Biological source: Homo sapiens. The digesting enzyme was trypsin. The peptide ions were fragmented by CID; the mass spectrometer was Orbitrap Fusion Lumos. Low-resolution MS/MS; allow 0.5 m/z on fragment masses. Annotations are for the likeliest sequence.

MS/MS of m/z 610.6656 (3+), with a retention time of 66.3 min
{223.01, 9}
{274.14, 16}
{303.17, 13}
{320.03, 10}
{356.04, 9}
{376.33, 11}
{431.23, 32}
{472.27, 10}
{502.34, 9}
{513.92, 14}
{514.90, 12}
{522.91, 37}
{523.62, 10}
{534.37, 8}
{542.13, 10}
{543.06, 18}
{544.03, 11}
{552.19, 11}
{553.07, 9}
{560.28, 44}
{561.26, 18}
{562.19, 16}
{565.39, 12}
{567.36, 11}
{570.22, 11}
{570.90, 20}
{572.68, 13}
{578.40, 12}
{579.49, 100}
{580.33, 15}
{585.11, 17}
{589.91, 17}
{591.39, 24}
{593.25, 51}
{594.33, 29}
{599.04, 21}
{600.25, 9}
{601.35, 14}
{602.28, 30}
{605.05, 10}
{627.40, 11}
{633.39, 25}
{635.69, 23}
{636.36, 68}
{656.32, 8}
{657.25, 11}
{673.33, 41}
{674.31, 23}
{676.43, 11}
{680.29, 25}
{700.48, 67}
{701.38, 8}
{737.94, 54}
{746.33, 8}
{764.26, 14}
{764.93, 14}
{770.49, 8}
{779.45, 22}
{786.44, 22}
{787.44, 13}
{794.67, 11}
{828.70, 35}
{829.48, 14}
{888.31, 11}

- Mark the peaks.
  303.17,y2
431.23,y3
560.28,y4
673.33,y5
786.44,y6
522.91,b7^2+
579.49,b8^2+
636.36,b9^2+
700.48,b10^2+
828.70,b12^2+
656.32,y5-NH3
534.37,y9-H2O^2+
561.26,y4 iso1
674.31,y5 iso1
787.44,y6 iso1

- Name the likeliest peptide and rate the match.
  - EK(tmt)EEADLLLEQQR [99%]

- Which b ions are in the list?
  b7, b8, b9, b10 and b12.

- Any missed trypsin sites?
  1: after K2.

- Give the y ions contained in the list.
  y2, y3, y4, y5 and y6.

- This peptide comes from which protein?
  Kinesin-like protein KIF1C (KIF1C, O43896), residues 657 to 669 (other genes whose proteins hold it: 1).